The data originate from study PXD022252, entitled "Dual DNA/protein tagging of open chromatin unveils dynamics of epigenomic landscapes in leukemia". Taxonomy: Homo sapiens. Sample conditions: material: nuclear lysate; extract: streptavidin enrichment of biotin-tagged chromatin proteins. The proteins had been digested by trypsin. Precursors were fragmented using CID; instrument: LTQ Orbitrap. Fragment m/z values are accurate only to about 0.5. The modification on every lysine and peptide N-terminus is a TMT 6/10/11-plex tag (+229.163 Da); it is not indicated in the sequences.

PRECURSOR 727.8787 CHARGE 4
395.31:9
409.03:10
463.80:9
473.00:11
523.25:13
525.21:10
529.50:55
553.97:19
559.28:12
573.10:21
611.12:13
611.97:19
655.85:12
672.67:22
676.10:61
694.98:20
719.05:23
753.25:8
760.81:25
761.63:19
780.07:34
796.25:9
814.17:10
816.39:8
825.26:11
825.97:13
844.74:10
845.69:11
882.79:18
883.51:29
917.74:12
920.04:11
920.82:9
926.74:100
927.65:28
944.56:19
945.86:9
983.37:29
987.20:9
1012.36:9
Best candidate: ISELGSQLSDEAVEDGLFHEFK
P(correct): 99%
Mods: only the fixed ones; Matched intensity: 58%; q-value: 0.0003; Source protein: RNA-binding protein 15 (RBM15, Q96T37); Location: 174-195; Taxon: Homo sapiens; Neutral mass: 2907.486 Da; Order taken from the database: I1-E3, L4-S6, D10-E11, A12-V13, G16-L17, H19-E20, F21-K22
Matched peaks:
926.74: y14^2
676.10: y9^2
529.50: b8^2
780.07: b13^2
983.37: y15^2
760.81: y11^2
694.98: b11^2
553.97: y7^2
944.56: b7
882.79: y13^2
523.25: y2
655.85: y15^3
559.28: b3
844.74: b14^2
987.20: b17^2
395.31: y4^2
816.39: b6